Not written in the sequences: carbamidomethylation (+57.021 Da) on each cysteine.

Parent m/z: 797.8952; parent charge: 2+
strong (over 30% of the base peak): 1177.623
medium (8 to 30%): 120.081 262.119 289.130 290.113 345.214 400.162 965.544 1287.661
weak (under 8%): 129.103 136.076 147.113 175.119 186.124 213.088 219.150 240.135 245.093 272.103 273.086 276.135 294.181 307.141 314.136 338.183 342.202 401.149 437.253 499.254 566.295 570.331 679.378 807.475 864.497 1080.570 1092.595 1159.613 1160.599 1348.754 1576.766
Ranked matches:
#1 [Formyl]-NFQPDTGKIEVYR | 70%
Labelled peaks: 175.12 y1+, 338.18 y2+, 437.25 y3+, 566.30 y4+, 679.38 y5+, 807.48 y6+, 864.50 y7+, 965.54 y8+, 1080.57 y9+, 1177.62 y10+, 290.11 b2+, 1159.61 y10-H2O+, 1160.60 y10-NH3+, 272.10 b2-H2O+, 273.09 b2-NH3+, 400.16 b3-H2O+, 401.15 b3-NH3+, 262.12 a2+, 186.12 int(GK), 213.09 int(PD), 276.14 int(FQ), 314.14 int(PDT), 342.20 int(IEV), 499.25 int(PDTGK), 120.08 imm. F, 136.08 imm. Y

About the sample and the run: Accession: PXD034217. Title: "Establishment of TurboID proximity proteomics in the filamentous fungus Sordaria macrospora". Source organism: Sordaria macrospora. Experimental condition: material: mycelium; medium: Sordaria Westergaard's medium with 50 nM biotin and 40 mg/L arginine; time: 4 days growth; treatment: biotin boost 10 µM, 30 min; extract: biotin affinity purification (Strep-Tactin). Protease for the digest: trypsin. Recorded on Q Exactive HF. These are deconvoluted peaks, so an ion of higher charge, the precursor included, can appear at its 1+ m/z.